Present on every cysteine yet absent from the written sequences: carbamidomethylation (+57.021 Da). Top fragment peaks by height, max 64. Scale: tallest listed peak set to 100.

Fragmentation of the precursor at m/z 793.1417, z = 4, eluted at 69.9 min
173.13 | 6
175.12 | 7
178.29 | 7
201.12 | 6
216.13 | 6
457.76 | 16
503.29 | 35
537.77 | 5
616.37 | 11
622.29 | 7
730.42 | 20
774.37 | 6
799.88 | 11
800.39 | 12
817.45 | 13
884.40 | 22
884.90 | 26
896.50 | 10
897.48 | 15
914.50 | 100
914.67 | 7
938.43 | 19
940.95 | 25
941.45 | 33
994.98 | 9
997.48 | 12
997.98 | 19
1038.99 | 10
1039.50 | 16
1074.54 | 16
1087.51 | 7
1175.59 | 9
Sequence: SKNYEFMWNPHLGYILTCPSNLGTGLR isolated at M+1
Confidence: more likely than not, 70%
Also possible: K[GG]AGHPFMWNEHLGYVLTCPSNLGTGLR, less likely, 15%
The evidence is split between these peptides.
Annotation (top candidate):
173.13 | 6 (?)
175.12 | 7 (y1)
178.29 | 7 (?)
201.12 | 6 (?)
216.13 | 6 (b2)
457.76 | 16 (y9²⁺)
503.29 | 35 (y5)
537.77 | 5 (y10²⁺)
616.37 | 11 (y6)
622.29 | 7 (b5)
730.42 | 20 (y7)
774.37 | 6 (b12²⁺)
799.88 | 11 (?)
800.39 | 12 (?)
817.45 | 13 (y8)
884.40 | 22 (b14²⁺)
884.90 | 26 (b14²⁺+i)
896.50 | 10 (y9-H2O)
897.48 | 15 (y9-NH3)
914.50 | 100 (y9)
914.67 | 7 (?)
938.43 | 19 (?)
940.95 | 25 (b15²⁺)
941.45 | 33 (b15²⁺+i)
994.98 | 9 (?)
997.48 | 12 (b16²⁺)
997.98 | 19 (b16²⁺+i)
1038.99 | 10 (b17-H2O²⁺)
1039.50 | 16 (b17-NH3²⁺)
1074.54 | 16 (y10)
1087.51 | 7 (?)
1175.59 | 9 (y11)

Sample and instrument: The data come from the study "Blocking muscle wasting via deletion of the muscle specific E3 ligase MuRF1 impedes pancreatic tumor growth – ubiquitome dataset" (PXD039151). This sample is of Mus musculus origin. The sample: material: tibialis anterior muscle (pooled); extract: diGly (K-ε-GG) ubiquitin remnant peptide enrichment. Digestion: trypsin. How were the spectra acquired? On Orbitrap Fusion Lumos, using HCD.